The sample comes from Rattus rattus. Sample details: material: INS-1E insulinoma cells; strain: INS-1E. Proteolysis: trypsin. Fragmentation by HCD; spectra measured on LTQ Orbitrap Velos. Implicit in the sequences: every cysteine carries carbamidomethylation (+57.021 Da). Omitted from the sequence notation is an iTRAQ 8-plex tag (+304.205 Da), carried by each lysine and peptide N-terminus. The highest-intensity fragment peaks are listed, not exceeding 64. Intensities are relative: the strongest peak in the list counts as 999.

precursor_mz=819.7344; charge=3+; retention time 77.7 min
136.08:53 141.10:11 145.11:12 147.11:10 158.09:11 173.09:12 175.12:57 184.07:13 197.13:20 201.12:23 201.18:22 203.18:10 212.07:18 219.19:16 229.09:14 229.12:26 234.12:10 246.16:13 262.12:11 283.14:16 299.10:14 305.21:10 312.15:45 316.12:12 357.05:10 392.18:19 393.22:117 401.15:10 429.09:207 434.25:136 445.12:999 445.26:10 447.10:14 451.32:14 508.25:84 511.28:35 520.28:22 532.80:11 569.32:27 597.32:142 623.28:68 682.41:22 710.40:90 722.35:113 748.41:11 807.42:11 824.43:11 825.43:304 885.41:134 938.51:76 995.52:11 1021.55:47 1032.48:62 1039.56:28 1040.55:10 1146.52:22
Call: EYLDLTASNNFYVDDFAR
Reliability: 99%
Next best: none close
PTMs: only the fixed ones
Theoretical neutral mass: 2456.1803 Da
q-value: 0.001
Peak labels: 136.08 -> immonium Y | 158.09 -> y1-NH3 | 173.09 -> TA internal | 175.12 -> y1 | 201.12 -> LD-CO internal | 229.09 -> NN internal | 229.12 -> LD internal | 234.12 -> NF-CO internal | 246.16 -> y2 | 262.12 -> NF internal | 305.21 -> intact tag | 316.12 -> SNN internal | 392.18 -> YLD internal | 393.22 -> y3 | 434.25 -> b1 | 508.25 -> y4 | 569.32 -> a2 | 597.32 -> b2 | 623.28 -> y5 | 682.41 -> a3 | 710.40 -> b3 | 722.35 -> y6 | 807.42 -> b4-H2O | 825.43 -> b4 | 885.41 -> y7 | 938.51 -> b5 | 1021.55 -> b6-H2O | 1032.48 -> y8 | 1039.56 -> b6 | 1040.55 -> b6 isotope | 1146.52 -> y9